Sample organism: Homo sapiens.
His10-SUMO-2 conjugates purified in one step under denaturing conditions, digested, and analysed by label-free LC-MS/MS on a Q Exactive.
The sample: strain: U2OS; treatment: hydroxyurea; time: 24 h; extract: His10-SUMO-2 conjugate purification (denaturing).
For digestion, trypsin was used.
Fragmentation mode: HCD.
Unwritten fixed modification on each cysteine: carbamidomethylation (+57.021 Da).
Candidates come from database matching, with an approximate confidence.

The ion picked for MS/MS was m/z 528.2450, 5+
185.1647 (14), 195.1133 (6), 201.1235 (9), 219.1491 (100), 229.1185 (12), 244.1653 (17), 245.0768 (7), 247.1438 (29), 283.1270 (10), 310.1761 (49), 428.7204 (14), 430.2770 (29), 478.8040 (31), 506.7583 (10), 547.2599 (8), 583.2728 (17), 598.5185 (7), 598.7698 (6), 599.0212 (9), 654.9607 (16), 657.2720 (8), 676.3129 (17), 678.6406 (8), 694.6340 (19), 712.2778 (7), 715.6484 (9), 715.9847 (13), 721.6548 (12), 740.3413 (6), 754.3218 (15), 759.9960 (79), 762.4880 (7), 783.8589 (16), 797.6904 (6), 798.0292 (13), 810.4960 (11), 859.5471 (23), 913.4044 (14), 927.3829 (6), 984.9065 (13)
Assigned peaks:
310.1761: y2
428.7204: y6^2
583.2728: y9^2
676.3129: y10^2
740.3413: y11^2
783.8589: y12^2
913.4044: y14^2
654.9607: y15^3
678.6406: y16^3
721.6548: y17^3
759.9960: y18^3
797.6904: y19^3
247.1438: b2
219.1491: a2
201.1235: internal-ID-CO
229.1185: internal-ID
245.0768: internal-DE
547.2599: internal-DFRQ
798.0292: y19^3+i
Leading candidate: FVIDEAHCVSQWGHDFRQDYK
Estimated confidence: high
Modified residues: only the fixed ones; Formula: C118H165N33O35S; Explained intensity: 61%; Organism: Homo sapiens; Residues the ladder does not order: F1-V2, C8-V9, G13-D15, F16-D19, Y20-K21